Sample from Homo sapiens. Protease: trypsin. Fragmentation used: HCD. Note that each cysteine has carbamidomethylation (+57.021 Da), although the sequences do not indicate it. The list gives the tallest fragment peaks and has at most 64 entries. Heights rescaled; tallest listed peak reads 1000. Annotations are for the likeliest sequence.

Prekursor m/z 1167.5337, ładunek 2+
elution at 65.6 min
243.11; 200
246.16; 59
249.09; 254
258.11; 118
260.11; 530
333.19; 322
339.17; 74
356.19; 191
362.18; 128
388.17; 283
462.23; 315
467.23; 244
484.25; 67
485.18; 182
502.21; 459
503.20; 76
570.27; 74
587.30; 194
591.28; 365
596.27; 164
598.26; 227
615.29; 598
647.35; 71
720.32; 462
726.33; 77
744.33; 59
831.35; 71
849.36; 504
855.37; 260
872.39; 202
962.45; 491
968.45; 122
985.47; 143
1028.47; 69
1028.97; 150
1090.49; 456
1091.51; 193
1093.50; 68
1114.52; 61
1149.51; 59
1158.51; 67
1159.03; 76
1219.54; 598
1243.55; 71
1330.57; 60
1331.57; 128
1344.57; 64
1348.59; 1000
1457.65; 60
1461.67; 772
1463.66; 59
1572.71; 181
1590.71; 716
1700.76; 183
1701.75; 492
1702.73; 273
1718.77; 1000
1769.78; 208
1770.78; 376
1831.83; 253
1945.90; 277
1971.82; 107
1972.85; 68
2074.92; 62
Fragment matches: QN internal (243.11), y(2) (246.16), QE internal (258.11), b(2) (260.11), y(3) (333.19), QNI internal (356.19), b(3) (388.17), y(4) (462.23), QQNI internal (484.25), b(4)-NH3 (485.18), b(4) (502.21), a(5) (587.30), y(5) (591.28), b(5)-NH3 (598.26), b(5) (615.29), y(6) (720.32), b(6)-NH3 (726.33), y(7)-H2O (831.35), y(7) (849.36), b(7)-NH3 (855.37), b(7) (872.39), y(8) (962.45), b(8)-NH3 (968.45), b(8) (985.47), y(17)-H2O++ (1028.47), y(17)-NH3++ (1028.97), y(9) (1090.49), b(9) (1114.52), parent-NH3++ (1158.51), y(10) (1219.54), b(10) (1243.55), y(11)-H2O (1330.57), y(11)-NH3 (1331.57), y(11) (1348.59), y(12) (1461.67), y(13)-H2O (1572.71), y(13) (1590.71), y(14)-H2O (1700.76), y(14)-NH3 (1701.75), y(14) (1718.77), y(16) (1945.90)
Proposed sequence: MQQNIQELEEQLEEEESAR isolated at M+1, probability 0.90
Calculated monoisotopic mass: 2332.0489 Da | Matched intensity: 81% | Source protein: Myosin-9 (MYH9, P35579) | Organism: Homo sapiens | Measured neutral mass: 2333.053 Da (M+1 peak) | Order taken from the database: M1-Q2, A18-R19